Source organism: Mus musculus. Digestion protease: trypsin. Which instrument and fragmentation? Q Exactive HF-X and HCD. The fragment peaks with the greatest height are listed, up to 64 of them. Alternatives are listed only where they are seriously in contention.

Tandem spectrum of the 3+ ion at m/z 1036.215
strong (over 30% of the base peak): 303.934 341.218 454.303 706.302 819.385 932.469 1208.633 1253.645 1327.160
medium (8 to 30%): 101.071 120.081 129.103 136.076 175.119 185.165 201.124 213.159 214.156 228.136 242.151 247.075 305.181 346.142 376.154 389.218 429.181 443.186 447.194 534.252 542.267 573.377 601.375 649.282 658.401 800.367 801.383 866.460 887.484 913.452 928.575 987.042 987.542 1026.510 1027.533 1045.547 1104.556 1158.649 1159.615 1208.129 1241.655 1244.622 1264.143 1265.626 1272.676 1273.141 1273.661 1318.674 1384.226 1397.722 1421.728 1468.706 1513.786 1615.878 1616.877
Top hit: LVQLFPSDTTLKNDLGVGYLLLGDNDSAK
Reliability: 0.99
Formula: C139H224N34O46
Calculated mass: 3105.6234 Da
Bonds covered: 14 of 28
Source protein: Aspartyl/asparaginyl beta-hydroxylase (Asph, Q8BSY0)
Position in protein: 429-457
Taxon: Mus musculus
Precursor neutral mass: 3105.623 Da
Labelled peaks:
m/z 305.181: y3
m/z 534.252: y5
m/z 649.282: y6
m/z 706.302: y7
m/z 819.385: y8
m/z 932.469: y9
m/z 1045.547: y10
m/z 1208.633: y11
m/z 1265.626: y12
m/z 1421.728: y14
m/z 1253.645: y24²⁺
m/z 1327.160: y25²⁺
m/z 213.159: b2
m/z 341.218: b3
m/z 454.303: b4
m/z 601.375: b5
m/z 129.103: y1-H2O
m/z 201.124: y2-NH3
m/z 801.383: y8-H2O
m/z 1027.533: y10-H2O
m/z 1244.622: y24-H2O²⁺
m/z 1318.674: y25-NH3²⁺
m/z 185.165: a2
m/z 573.377: a5
m/z 214.156: QL-CO internal
m/z 228.136: VQ internal
m/z 242.151: QL internal
m/z 389.218: QLF internal
m/z 101.071: immonium Q
m/z 120.081: immonium F
m/z 136.076: immonium Y